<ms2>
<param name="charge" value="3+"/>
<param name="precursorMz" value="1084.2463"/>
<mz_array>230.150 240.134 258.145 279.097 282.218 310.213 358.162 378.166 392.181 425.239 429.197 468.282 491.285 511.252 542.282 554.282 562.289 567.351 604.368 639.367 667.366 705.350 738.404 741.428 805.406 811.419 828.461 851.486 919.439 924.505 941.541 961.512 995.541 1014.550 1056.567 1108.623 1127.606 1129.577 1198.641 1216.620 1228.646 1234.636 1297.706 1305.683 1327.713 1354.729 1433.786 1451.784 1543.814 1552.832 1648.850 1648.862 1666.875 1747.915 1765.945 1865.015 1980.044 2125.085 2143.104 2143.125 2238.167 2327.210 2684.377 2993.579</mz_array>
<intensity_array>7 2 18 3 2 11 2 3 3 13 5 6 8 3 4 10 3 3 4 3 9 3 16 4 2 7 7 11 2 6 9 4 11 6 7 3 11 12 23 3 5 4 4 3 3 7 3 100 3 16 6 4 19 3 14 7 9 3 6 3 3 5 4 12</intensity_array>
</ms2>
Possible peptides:
1) (cam)-LSPLVDELALYDVVNTPGVAADLSHISSVAK (prob. 70%)
Interpreted peaks: 1451.784 is y15; 1198.641 is y12; 1666.875 is y17; 258.145 is b2; 1552.832 is y16; 1765.945 is y18; 425.239 is int PLVD; 2993.579 is y29; 995.541 is b9; 1127.606 is y11; 310.213 is int PLV; 554.282 is int PLVDE; 667.366 is int PLVDEL; 1980.044 is y20; 941.541 is y9; 491.285 is y5; 1865.015 is y19; 230.150 is a2; 828.461 is y8; 811.419 is b7; 1354.729 is y14; 1056.567 is y10; 924.505 is b8; 2143.104 is y21; 468.282 is b4; 429.197 is int DELA; 2327.210 is y23; 1648.862 is y17-H2O; 1297.706 is y13; 2684.377 is y26; 741.428 is y7; 604.368 is y6; 1108.623 is b10; 2125.085 is y21-H2O; 567.351 is b5; 392.181 is int LYD; 2238.167 is y22-H2O; 1543.814 is b30-H2O(2+); 279.097 is int YD; 378.166 is int YDV; 1433.786 is y15-H2O; 511.252 is int PGVAAD; 358.162 is int DEL; 240.134 is b2-H2O

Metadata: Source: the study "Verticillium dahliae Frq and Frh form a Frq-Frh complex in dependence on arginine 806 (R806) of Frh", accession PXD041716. The sample analysed here came from Verticillium dahliae JR2. Conditions of this sample: strain: JR2; material: mycelium; medium: simulated xylem medium; time: 2 days; extract: GFP pull-down eluate. Peptides were produced with trypsin as the protease. Mass spectrometer used: Q Exactive HF. Where isotope peaks gave a fragment's charge, it was converted to its singly charged m/z.